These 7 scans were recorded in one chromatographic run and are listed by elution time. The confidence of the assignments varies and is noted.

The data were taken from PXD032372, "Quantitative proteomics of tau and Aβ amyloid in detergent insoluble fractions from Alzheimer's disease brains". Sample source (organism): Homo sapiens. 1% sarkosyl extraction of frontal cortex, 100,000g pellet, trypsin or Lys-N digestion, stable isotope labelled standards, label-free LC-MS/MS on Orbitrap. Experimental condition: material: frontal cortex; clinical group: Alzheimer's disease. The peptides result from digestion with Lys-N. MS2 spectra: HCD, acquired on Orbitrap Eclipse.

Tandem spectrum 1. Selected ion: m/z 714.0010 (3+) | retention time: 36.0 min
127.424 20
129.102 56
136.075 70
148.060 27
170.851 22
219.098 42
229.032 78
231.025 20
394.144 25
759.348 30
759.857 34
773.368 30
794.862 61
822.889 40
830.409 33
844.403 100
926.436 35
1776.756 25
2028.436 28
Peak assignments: y1 (148.060); y2 (219.098); b13++ (759.348); b14++ (794.862); b15++ (844.403); Y immonium (136.075); b13++ 13C (759.857)
Suggested sequence: KIGGSERC[Carbamidomethyl]PRC[Carbamidomethyl]SQ[Deamidated]AVYAAE
Reliability: uncertain, 55%
Close rivals: KIGGSERC[Carbamidomethyl]PR[Deamidated]C[Carbamidomethyl]SQAVYAAE (outside chance, 15%); KIGGSER[Deamidated]C[Carbamidomethyl]PRC[Carbamidomethyl]SQAVYAAE (outside chance, 15%)
The site of the modification is ambiguous.
Precursor neutral mass: 2138.981 Da

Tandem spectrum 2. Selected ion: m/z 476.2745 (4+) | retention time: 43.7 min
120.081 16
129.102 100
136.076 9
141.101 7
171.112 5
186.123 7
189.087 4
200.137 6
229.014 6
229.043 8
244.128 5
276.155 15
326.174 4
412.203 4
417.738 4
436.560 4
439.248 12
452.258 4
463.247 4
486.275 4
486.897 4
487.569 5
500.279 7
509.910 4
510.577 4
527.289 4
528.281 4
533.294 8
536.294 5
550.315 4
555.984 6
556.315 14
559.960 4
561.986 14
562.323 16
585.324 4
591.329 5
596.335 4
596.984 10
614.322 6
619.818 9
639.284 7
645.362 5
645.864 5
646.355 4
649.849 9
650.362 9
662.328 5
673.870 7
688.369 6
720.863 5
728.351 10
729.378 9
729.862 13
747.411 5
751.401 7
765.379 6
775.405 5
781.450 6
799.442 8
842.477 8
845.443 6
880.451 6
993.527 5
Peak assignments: y5 (533.294); y7 (751.401); y8 (880.451); y9 (993.527); y12++ (645.362); b7 (781.450); b15++ (842.477); b15+++ (561.986); b5-NH3 (596.335); F immonium (120.081); b15+++ 13C (562.323); y12++ 13C (645.864)
Suggested sequence: KVK[Carbamidomethyl]AEPAKIEAFRASLS
Reliability: outside chance, 15%
Close rivals: KVKAE[Carbamidomethyl]PAKIEAFRASLS (outside chance, 10%); [Carbamidomethyl]-KVKAEPAKIEAFRASLS (outside chance, 10%)
The site of the modification is ambiguous.
Precursor neutral mass: 1901.069 Da

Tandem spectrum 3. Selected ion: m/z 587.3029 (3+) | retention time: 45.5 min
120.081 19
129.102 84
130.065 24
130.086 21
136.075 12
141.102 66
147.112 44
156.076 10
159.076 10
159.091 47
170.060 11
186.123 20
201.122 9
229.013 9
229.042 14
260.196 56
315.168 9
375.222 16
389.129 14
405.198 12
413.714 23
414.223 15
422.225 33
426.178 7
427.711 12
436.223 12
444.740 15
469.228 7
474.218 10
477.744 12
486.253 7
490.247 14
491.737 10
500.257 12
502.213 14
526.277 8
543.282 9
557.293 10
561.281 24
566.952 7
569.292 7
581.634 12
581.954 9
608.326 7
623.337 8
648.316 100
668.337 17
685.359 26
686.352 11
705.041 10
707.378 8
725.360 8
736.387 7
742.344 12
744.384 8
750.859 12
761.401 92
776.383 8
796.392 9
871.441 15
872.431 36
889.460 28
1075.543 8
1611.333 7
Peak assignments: y1 (147.112); y2 (260.196); y3 (375.222); y4 (490.247); y5 (561.281); y6 (648.316); y7 (761.401); y8 (889.460); y9 (1075.543); b1 (186.123); b2 (315.168); b4 (557.293); b5 (685.359); b6 (871.441); b6++ (436.223); b7++ (500.257); b12++ (750.859); y1-H2O (129.102); y1-NH3 (130.086); y5-H2O (543.282); y7-NH3 (744.384); y8-NH3 (872.431); b5-NH3 (668.337); b6-NH3++ (427.711); b7-NH3++ (491.737); b12-NH3++ (742.344); precursor-NH3+++ (581.634); internal SA (159.076); internal LS (201.122); internal SADD (389.129); W immonium (159.091)
Suggested sequence: [Carbamidomethyl]-KEKNQWQLSADDLK
Reliability: uncertain, 60%
Close rivals: K[Carbamidomethyl]EKNQWQLSADDLK (outside chance, 15%)
The site of the modification is ambiguous.
Precursor neutral mass: 1758.887 Da

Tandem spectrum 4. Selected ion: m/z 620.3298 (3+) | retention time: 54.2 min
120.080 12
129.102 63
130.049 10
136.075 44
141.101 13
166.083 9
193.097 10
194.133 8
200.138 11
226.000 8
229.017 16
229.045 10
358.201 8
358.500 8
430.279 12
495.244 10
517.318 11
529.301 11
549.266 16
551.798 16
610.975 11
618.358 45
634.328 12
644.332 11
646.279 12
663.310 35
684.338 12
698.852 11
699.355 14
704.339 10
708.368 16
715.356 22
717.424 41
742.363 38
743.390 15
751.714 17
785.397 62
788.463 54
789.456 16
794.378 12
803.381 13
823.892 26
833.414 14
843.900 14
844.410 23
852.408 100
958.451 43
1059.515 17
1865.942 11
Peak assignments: y4 (430.279); y5 (517.318); y6 (618.358); y7 (717.424); y8 (788.463); b5 (644.332); b6 (715.356); b7 (844.410); b8 (958.451)
Suggested sequence: KTVEE[Carbamidomethyl]AENIAVTSGVVR
Reliability: outside chance, 35%
Close rivals: KTVE[Carbamidomethyl]EAENIAVTSGVVR (outside chance, 35%)
The site of the modification is ambiguous.
Precursor neutral mass: 1857.968 Da

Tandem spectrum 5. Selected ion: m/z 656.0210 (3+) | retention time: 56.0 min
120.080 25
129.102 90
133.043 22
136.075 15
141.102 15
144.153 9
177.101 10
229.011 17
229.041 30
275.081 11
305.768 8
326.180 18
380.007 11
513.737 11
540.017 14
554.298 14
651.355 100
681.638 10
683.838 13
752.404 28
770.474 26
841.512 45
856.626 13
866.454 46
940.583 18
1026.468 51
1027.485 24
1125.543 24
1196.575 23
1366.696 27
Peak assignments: y4 (554.298); y5 (651.355); y5++ (326.180); y6 (752.404); y7 (866.454); y8 (1026.468); y8++ (513.737); y9 (1125.543); y10 (1196.575); y12 (1366.696); y12++ (683.838); b8 (770.474); b9 (841.512); b10 (940.583); internal C[Carbamidomethyl]N (275.081); C(cam) immonium (133.043)
Suggested sequence: KTTGLVGLAVC[Carbamidomethyl]NTPHERL
Reliability: probable, 90%
Intensity explained: 62%
Protein's organism: Homo sapiens
Precursor neutral mass: 1965.041 Da
Termini: one end was not made by the enzyme
Order not shown by the fragments: K1-V6, G7-L8, H15-L18

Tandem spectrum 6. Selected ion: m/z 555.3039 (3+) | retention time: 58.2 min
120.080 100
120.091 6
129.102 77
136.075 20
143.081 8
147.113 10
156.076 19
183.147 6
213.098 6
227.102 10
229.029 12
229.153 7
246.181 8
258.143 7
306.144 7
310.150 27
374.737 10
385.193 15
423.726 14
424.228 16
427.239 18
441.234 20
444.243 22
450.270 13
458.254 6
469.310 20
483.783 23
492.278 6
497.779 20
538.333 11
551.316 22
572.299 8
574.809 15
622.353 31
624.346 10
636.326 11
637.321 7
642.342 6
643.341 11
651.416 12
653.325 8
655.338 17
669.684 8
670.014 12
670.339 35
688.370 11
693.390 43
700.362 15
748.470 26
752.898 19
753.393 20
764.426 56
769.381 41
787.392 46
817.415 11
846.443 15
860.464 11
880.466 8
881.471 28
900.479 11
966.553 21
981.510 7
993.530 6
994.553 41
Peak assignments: y1 (147.113); y2 (246.181); y4 (450.270); y5 (551.316); y6 (622.353); y7 (693.390); y8 (764.426); b4++ (258.143); b5 (572.299); b6 (643.341); b7 (700.362); b8 (787.392); b9 (900.479); b14++ (636.326); y1-H2O (129.102); y2-NH3 (229.153); b8-H2O (769.381); b8-H2O++ (385.193); internal TGF (306.144); F immonium (120.080)
Suggested sequence: KTVE[Carbamidomethyl]GAGSIAAATGFVK
Reliability: uncertain, 45%
Close rivals: K[Carbamidomethyl]TVEGAGSIAAATGFVK (outside chance, 10%); [Carbamidomethyl]-KTVEGAGSIAAATGFVK (outside chance, 10%)
The site of the modification is ambiguous.
Precursor neutral mass: 1662.890 Da

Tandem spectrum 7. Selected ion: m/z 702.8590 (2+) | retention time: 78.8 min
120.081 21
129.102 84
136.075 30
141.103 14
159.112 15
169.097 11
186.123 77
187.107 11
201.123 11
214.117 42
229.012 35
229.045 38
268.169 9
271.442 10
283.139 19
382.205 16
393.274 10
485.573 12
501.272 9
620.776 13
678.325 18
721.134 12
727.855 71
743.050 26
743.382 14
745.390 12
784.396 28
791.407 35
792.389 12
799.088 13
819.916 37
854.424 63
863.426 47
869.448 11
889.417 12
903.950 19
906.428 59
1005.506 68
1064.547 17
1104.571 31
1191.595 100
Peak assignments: y5 (678.325); y6 (791.407); y7 (906.428); y8 (1005.506); y9 (1104.571); y10 (1191.595); b2 (214.117); y7-NH3 (889.417); b3-H2O (283.139); b4-H2O (382.205); a2 (186.123); internal VS-CO (159.112); internal VS-H2O (169.097); internal VS (187.107)
Suggested sequence: NVSVVDLTC[Carbamidomethyl]RLE
Reliability: secure, 99%
Intensity explained: 43%
Protein's organism: Homo sapiens
Precursor neutral mass: 1403.703 Da
Termini: one end was not made by the enzyme
Order not shown by the fragments: N1-V2, T8-E12